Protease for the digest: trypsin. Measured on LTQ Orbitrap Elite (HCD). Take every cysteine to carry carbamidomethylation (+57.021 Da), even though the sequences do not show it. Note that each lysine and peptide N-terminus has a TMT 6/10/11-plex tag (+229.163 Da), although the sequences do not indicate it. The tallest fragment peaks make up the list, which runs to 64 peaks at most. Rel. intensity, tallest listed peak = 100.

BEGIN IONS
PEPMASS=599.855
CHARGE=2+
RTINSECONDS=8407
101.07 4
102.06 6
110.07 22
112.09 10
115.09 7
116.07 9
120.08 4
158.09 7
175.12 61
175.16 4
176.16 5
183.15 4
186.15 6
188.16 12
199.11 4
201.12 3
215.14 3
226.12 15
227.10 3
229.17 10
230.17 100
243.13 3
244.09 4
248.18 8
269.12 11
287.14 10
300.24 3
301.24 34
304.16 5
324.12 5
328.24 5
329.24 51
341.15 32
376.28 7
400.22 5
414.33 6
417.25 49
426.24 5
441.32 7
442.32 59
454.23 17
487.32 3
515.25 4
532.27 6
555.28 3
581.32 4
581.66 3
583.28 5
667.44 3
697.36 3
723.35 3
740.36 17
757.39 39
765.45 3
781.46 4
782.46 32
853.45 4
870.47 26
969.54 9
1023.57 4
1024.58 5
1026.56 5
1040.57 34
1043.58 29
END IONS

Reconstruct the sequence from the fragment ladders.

The precursor's neutral mass is 1197.695 Da, given m/z 599.855 and charge 2+.

Start at 19.018 (water plus a proton) and follow the y series from the C-terminus:
y1 175.12: +156.10 = R
y2 304.16: +129.04 = E
y3 417.25: +113.09 = L/I
y4 532.27: +115.02 = D
y6 757.39: +225.12 = a gap, perhaps P + Q
y7 870.47: +113.08 = L/I
From the end of the y ladder to the whole peptide (MH+): 328.23 = V with the terminal +229.16

The b series is read from the N-terminus and starts from a proton (1.007):
b1 329.24: +328.23 = V with the terminal +229.16
b2 442.32: +113.08 = L/I
b ion 782.46: +340.14 = a stretch that the mass alone does not identify
b ion 1024.58: +242.12 = a gap, perhaps E + L/I, or N + Q
From the end of the b ladder to the whole peptide (MH+, less water): 156.11 = R

Sequence with mass gaps: VL<gap 225.12>DLER. Leu and Ile weigh the same, so both are written L.

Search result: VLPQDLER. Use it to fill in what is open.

The gap of 225.12 is PQ, calculated 225.111.
Peptide mass: 1197.692 Da (calculated).

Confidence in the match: 99%
Peak labels: whole tag 230.17, y1 175.12, b2 442.32, b1 329.24, y3 417.25, y6 757.39, a1 301.24, PQD internal 341.15, b5 782.46, y7 870.47, LPQD internal 454.23, y6-NH3 740.36, PQ internal 226.12, y2-NH3 287.14, imm. R-NH3 112.09, y1-NH3 158.09, imm. E 102.06, y4 532.27, a2 414.33, y2 304.16, PQDLE internal 583.28, y3-NH3 400.22, b7 1024.58, y7-NH3 853.45, y4-NH3 515.25, imm. Q 101.07, QD internal 244.09, LE internal 243.13, LE-CO internal 215.14